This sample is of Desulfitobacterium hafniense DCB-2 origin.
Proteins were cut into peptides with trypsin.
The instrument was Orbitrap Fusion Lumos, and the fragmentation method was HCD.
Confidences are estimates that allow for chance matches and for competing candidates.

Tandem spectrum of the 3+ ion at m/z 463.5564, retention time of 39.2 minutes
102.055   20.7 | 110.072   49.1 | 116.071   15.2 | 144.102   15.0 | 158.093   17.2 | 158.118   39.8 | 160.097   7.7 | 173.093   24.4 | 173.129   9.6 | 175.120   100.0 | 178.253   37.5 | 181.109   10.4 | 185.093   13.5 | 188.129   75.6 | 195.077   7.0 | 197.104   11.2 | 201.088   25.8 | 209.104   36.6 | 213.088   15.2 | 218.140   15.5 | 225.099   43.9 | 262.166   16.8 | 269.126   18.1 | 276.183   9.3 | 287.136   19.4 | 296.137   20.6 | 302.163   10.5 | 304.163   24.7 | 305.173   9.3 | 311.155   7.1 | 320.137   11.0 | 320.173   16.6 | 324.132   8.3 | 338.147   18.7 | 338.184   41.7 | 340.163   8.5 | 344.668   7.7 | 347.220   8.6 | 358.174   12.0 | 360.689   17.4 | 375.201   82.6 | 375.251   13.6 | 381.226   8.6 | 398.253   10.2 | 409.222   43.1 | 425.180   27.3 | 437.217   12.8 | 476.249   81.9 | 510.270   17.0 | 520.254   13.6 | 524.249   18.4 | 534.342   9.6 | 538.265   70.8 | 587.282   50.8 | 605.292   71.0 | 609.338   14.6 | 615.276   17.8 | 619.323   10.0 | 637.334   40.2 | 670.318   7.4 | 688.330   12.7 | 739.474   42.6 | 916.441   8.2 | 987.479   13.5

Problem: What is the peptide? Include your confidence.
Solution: LSHAEVM[+15.9949]ETAER - very high, 99%

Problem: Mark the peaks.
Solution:
175.120 y1
304.163 y2
375.201 y3
476.249 y4
605.292 y5
338.184 b3
409.222 b4
538.265 b5
637.334 b6
158.093 y1-NH3
287.136 y2-NH3
358.174 y3-NH3
587.282 y5-H2O
688.330 y6-CH4SO
916.441 y8-CH4SO
987.479 y9-CH4SO
320.173 b3-H2O
520.254 b5-H2O
619.323 b6-H2O
173.129 a2
381.226 a4
510.270 a5
609.338 a6
173.093 int. TA
181.109 int. HA-CO
197.104 int. SH-CO
201.088 int. AE
209.104 int. HA
225.099 int. SH
296.137 int. SHA
320.137 int. HAE-H2O
338.147 int. HAE
425.180 int. SHAE
437.217 int. HAEV
102.055 Imm-E
110.072 Imm-H

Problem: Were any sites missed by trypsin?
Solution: No site was missed.

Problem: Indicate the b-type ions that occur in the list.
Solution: b3, b4, b5 and b6.

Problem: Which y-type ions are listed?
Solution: y1, y2, y3, y4 and y5.

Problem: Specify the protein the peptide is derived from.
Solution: Purine nucleoside phosphorylase (Dhaf_3448, B8FPN4), residues 249 to 260.